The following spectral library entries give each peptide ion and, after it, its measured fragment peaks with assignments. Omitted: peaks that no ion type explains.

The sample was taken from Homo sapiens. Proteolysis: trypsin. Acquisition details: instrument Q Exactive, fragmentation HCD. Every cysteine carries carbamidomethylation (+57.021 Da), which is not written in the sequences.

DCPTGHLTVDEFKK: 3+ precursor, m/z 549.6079
120.082: 21 <imm. F>
129.104: 100 <y1-18>
130.088: 18 <y1-17>
147.115: 38 <y1>
248.073: 18 <a2>
275.211: 8 <y2>
276.069: 9 <b2>
551.325: 26 <y4>
637.851: 11 <y11^2>
666.354: 10 <y5>
686.376: 57 <y12^2>
765.425: 8 <y6>
866.470: 26 <y7>
979.560: 18 <y8>
P(correct): 99%

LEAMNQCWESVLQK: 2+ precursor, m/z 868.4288
129.104: 44 <y1-18>
130.087: 11 <y1-17>
147.115: 21 <y1>
215.142: 56 <a2>
243.137: 100 <b2>
314.176: 24 <b3>
388.259: 9 <y3>
445.212: 14 <b4>
574.359: 11 <y5>
703.399: 9 <y6>
859.407: 10 <parent-18^2>
889.473: 15 <y7>
1032.465: 37 <y8-17>
1049.508: 20 <y8>
1177.570: 9 <y9>
1291.627: 20 <y10>
P(correct): 90%

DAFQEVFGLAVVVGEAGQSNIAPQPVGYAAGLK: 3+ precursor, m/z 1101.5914
258.109: 12 <internal-QE>
276.137: 12 <internal-FQ>
297.157: 9 <internal-APQ>
317.224: 9 <y3>
334.139: 8 <b3>
357.179: 10 <internal-QEV>
388.261: 11 <y4>
405.184: 6 <internal-FQE>
422.246: 5 <internal-PQPV>
462.205: 7 <b4>
550.817: 12 <y11^2>
586.330: 5 <y12^2>
591.247: 25 <b5>
622.356: 5 <y6>
662.322: 5 <a6>
672.316: 6 <b6-18>
679.384: 28 <y7>
690.315: 22 <b6>
837.389: 12 <b7>
875.510: 86 <y9>
894.421: 13 <b8>
927.472: 8 <y19-17^2>
955.508: 11 <y20-18^2>
986.532: 6 <y10-17>
989.486: 5 <b9-18>
1003.555: 5 <y10>
1007.496: 24 <b9>
1054.567: 7 <y22-18^2>
1060.506: 5 <b10-18>
1078.534: 31 <b10>
1083.597: 6 <y11-17>
1171.668: 100 <y12>
1177.613: 20 <b11>
1276.684: 11 <b12>
1284.725: 13 <y13>
1398.790: 14 <y14>
1485.810: 19 <y15>
1670.872: 12 <y17>
1741.909: 6 <y18>
P(correct): 99%